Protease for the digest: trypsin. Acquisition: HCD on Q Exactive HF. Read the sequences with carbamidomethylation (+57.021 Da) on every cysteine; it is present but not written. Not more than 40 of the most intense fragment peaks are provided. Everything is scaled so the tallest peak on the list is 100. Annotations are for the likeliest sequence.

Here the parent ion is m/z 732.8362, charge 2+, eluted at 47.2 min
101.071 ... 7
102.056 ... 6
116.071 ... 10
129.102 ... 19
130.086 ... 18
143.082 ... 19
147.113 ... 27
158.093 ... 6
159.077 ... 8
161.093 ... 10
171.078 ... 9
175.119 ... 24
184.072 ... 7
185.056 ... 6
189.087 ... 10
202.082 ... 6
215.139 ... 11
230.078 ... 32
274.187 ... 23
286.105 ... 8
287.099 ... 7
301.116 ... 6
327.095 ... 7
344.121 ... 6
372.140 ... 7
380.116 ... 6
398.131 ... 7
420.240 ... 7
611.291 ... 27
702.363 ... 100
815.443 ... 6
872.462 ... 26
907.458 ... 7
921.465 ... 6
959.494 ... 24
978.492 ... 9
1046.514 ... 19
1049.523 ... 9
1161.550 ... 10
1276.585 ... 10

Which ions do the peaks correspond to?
{"102.056": "Imm-E", "158.093": "y_1-NH3", "161.093": "a_2", "171.078": "b_2-H2O", "175.119": "y_1", "189.087": "b_2", "274.187": "y_2", "286.105": "b_3-H2O", "702.363": "y_6", "815.443": "y_7", "872.462": "y_8", "959.494": "y_9", "1046.514": "y_10", "1161.550": "y_11", "1276.585": "y_12"}

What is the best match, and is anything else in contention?
STDDSSGLPAMEVR (confidence 0.99)

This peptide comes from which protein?
Netrin receptor UNC5 (UNC5A, A0ABI7Y3I3), residues 92 to 105.

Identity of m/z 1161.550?
The signal at m/z 1161.550 is annotated y_11: the last 11 residues (DSSGLPAMEVR), charge 1+.

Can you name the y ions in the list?
y1, y2, y6, y7, y8, y9, y10, y11 and y12.